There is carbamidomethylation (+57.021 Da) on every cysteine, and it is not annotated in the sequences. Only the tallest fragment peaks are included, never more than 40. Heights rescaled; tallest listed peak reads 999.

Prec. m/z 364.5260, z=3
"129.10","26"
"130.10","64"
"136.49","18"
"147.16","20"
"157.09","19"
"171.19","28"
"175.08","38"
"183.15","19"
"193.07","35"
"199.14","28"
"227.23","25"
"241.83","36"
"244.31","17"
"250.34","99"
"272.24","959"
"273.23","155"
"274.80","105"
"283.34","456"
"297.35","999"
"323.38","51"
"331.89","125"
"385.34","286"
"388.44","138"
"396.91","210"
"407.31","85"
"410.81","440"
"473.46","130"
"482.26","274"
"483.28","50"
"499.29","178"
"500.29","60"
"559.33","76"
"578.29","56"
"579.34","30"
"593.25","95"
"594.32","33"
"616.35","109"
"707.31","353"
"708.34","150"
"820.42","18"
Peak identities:
* 175.08 = y1
* 272.24 = y2
* 385.34 = y3
* 193.07 = y3++
* 499.29 = y4
* 250.34 = y4++
* 407.31 = b3
* 593.25 = b4
* 297.35 = b4++
* 707.31 = b5
* 820.42 = b6
* 410.81 = b6++
* 157.09 = y1-H2O
* 473.46 = y7-H2O++
* 482.26 = y7++ or y4-NH3
* 500.29 = y4 iso1
* 594.32 = b4 iso1
* 708.34 = b5 iso1
Ranked matches: {"KDYWNLPR": 0.99}
Mods: none; Chemical formula: C51H74N14O13; Calculated mass: 1090.5560 Da; Precursor mass error: +0.2 ppm; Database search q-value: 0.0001; Source protein: Predicted gene, 56924 (Gm56924, A0A8V5KY98); Protein positions: 132-139; Taxon: Mus musculus; Observed mass: 1090.556 Da; Residues the ladder does not order: K1-Y3

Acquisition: Biological source: Mus musculus. Conditions of this sample: material: testis; treatment: anti-ASB1 immunoprecipitation; extract: immunoprecipitate, in-gel tryptic digest. Proteins were cut into peptides with trypsin. Acquisition instrument: LTQ Orbitrap Velos. Expect fragment mass errors of up to 0.5 m/z.